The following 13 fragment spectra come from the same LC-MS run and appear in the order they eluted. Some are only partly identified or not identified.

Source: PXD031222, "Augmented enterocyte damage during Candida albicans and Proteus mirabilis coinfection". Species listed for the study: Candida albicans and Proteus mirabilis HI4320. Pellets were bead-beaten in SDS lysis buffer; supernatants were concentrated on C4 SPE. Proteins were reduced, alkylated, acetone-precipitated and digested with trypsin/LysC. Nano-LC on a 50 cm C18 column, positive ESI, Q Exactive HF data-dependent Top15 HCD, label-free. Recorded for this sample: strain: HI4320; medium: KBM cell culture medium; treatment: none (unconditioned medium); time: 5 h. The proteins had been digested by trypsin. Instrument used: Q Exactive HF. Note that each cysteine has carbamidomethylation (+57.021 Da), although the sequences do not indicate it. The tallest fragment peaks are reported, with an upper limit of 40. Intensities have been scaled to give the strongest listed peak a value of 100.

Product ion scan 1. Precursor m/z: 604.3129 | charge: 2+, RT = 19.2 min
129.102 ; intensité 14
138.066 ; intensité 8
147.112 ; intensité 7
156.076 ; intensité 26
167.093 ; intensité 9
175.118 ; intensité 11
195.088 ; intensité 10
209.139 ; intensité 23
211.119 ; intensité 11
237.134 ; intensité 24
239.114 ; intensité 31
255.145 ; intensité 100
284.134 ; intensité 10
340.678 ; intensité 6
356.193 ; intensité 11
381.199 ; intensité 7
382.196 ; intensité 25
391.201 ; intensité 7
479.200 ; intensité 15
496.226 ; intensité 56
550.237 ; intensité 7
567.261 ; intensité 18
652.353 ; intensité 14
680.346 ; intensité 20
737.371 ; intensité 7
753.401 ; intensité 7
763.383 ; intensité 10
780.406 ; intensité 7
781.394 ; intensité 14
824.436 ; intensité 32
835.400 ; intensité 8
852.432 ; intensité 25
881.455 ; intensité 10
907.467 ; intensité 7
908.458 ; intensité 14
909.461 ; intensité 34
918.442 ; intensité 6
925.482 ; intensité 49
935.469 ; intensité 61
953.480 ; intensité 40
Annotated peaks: no assignments
Call: none found

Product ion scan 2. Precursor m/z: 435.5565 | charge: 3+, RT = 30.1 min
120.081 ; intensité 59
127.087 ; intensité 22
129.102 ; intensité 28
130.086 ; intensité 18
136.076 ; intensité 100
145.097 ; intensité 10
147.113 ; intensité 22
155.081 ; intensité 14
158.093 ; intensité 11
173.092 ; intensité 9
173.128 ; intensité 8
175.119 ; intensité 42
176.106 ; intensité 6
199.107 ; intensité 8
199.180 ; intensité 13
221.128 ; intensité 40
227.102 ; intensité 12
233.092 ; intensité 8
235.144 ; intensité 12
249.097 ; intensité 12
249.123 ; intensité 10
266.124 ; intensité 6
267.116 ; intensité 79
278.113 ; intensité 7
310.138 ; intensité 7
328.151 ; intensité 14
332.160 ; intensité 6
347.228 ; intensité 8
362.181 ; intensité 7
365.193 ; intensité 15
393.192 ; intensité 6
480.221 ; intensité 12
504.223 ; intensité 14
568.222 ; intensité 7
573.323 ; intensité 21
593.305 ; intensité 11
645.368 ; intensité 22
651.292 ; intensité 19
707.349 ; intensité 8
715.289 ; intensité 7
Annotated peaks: no assignments
Call: not identified

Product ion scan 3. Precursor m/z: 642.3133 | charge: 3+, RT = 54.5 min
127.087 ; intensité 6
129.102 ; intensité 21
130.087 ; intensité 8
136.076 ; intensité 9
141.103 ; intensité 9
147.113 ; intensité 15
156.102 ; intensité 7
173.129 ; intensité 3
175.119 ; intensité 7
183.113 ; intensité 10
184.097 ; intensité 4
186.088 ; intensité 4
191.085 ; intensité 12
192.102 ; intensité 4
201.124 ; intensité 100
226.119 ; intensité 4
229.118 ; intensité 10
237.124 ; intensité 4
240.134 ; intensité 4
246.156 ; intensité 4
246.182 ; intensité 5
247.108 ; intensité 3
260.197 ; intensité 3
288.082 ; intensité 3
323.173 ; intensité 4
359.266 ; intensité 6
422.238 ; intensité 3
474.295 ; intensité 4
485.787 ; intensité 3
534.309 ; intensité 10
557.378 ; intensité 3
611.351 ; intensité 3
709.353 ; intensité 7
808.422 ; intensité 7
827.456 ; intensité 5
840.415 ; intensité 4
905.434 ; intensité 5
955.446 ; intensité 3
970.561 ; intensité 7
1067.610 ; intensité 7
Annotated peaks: no assignments
Call: unassigned

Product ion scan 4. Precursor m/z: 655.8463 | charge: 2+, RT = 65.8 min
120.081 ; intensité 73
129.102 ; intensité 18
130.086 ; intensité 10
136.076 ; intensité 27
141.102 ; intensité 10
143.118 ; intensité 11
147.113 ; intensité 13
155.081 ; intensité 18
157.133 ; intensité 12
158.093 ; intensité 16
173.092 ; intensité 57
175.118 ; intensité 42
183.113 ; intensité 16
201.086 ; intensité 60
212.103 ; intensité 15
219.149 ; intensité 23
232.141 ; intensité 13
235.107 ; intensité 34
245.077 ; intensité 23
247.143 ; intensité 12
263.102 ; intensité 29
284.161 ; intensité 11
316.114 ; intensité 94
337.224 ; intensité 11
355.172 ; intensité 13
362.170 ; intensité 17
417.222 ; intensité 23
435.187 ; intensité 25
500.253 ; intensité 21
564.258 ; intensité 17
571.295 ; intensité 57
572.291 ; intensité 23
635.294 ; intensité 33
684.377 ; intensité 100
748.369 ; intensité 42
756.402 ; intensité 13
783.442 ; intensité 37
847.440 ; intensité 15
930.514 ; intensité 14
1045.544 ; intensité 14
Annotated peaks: 175.118 is y1; 748.369 is b6; 158.093 is y1-NH3; 120.081 is imm. F
Call: REESVFQLFR (low)

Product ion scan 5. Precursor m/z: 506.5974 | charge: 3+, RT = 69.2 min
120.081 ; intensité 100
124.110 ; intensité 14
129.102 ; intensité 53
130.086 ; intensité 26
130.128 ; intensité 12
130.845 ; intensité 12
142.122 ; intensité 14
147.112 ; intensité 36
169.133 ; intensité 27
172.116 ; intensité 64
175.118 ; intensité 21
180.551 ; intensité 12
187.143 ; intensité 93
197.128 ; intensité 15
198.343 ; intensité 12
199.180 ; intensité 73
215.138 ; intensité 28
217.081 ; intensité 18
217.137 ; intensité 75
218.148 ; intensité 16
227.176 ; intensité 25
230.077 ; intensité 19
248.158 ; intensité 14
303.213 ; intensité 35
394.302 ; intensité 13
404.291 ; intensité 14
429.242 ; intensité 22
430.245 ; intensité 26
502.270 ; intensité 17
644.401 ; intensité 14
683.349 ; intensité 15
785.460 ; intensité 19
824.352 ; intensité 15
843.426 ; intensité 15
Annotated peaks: no assignments
Call: none found

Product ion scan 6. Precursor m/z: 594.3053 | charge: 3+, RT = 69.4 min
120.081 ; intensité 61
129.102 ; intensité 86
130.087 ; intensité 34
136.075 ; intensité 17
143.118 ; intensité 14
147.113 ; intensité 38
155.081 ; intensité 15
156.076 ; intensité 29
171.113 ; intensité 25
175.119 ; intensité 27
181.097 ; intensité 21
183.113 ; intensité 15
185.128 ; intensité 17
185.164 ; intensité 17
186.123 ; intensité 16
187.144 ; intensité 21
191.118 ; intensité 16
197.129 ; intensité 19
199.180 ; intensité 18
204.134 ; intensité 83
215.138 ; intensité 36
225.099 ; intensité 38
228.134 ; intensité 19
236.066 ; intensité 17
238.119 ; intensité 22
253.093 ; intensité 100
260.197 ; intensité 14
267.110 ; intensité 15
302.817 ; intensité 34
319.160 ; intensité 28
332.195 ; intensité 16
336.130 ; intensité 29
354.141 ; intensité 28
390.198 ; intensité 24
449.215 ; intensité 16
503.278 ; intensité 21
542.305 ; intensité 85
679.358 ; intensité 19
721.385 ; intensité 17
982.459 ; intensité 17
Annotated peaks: no assignments
Call: unknown

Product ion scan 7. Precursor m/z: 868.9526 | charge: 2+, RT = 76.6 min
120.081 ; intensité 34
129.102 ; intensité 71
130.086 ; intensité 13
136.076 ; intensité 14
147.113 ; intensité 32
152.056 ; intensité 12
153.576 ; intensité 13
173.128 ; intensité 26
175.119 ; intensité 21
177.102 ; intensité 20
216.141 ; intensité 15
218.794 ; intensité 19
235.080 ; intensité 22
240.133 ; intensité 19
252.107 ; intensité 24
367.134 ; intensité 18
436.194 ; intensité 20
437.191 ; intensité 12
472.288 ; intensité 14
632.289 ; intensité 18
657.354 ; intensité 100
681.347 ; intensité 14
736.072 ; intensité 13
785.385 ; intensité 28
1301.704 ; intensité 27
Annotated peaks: no assignments
Call: not identified

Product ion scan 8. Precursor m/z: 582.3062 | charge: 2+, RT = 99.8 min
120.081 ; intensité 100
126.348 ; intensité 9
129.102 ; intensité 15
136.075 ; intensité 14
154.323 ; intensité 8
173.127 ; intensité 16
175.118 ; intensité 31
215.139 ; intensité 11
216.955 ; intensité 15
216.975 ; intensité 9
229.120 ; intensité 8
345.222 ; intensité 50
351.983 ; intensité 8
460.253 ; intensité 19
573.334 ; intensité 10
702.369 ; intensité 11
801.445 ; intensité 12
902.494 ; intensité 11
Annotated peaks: 175.118 is y1; 573.334 is b5; 120.081 is imm. F
Call: KVFPTDDSVR (low)

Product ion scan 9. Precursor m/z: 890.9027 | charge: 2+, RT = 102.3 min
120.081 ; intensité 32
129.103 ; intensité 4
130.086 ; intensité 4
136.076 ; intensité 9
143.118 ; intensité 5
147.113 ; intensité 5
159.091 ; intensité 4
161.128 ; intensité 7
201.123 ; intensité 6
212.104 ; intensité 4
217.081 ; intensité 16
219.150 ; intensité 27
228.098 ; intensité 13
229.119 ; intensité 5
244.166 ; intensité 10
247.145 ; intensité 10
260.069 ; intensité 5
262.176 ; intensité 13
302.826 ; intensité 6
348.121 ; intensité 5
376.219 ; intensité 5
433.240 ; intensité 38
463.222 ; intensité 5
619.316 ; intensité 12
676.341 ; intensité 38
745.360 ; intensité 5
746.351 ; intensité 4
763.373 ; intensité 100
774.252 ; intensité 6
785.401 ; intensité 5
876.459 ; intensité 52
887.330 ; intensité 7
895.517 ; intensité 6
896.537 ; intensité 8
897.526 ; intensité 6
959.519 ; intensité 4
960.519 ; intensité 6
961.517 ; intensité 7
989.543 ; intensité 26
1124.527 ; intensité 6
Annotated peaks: no assignments
Call: no confident match

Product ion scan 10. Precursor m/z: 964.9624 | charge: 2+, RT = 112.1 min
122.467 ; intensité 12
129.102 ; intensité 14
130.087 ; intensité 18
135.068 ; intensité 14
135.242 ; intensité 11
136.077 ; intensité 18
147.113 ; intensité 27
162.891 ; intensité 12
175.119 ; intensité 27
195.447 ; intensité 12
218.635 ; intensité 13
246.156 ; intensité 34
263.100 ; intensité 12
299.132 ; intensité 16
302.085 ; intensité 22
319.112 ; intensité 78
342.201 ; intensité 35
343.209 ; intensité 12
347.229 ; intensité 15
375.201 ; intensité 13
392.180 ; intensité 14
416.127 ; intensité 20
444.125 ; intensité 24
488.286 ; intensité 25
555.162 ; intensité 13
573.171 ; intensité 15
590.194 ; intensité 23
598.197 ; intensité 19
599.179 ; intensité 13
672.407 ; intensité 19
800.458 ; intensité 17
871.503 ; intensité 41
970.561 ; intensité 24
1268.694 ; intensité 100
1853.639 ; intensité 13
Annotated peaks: no assignments
Call: none found

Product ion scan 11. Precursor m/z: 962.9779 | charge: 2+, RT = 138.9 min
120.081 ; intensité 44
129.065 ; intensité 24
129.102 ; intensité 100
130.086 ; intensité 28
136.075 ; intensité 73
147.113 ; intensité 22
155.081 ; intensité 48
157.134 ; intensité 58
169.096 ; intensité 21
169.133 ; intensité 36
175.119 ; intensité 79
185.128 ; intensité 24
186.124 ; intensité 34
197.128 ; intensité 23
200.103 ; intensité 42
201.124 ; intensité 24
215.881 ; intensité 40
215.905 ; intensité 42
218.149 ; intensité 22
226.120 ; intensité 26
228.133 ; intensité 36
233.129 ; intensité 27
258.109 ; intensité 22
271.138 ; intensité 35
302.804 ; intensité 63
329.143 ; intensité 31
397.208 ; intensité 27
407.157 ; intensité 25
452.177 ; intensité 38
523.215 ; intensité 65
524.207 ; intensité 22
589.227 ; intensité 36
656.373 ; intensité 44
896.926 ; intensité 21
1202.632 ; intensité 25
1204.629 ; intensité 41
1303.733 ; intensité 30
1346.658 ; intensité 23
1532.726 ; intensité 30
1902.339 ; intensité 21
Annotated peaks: no assignments
Call: no confident match

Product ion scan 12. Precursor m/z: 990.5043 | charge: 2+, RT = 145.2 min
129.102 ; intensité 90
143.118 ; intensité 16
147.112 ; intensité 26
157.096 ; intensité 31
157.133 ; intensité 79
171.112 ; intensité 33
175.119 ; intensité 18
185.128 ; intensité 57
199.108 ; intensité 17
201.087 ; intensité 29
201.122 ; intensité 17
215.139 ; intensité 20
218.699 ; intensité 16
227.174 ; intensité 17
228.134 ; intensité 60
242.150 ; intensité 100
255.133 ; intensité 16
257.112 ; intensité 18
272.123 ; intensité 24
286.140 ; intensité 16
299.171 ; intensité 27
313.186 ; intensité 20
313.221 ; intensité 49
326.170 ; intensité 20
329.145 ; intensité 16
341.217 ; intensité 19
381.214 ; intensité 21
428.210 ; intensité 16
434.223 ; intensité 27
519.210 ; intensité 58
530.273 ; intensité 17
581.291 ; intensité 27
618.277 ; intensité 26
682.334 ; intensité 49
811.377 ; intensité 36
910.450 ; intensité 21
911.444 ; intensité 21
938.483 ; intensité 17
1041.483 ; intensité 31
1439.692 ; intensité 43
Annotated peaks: no assignments
Call: unassigned

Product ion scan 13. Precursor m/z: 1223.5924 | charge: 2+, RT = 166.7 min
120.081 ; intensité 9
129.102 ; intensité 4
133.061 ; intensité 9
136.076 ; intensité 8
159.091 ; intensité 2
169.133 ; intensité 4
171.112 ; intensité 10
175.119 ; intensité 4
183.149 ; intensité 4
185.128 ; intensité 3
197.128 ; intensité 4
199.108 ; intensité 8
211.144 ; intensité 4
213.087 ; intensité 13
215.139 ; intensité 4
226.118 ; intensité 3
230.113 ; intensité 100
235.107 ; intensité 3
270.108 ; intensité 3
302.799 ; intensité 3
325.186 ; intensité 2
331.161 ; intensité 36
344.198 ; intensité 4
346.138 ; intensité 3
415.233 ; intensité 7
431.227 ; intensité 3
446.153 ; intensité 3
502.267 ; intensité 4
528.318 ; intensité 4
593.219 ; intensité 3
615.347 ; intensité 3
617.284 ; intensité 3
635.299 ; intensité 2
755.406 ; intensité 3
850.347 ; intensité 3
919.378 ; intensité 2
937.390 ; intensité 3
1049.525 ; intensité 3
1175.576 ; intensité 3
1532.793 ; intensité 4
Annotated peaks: no assignments
Call: unassigned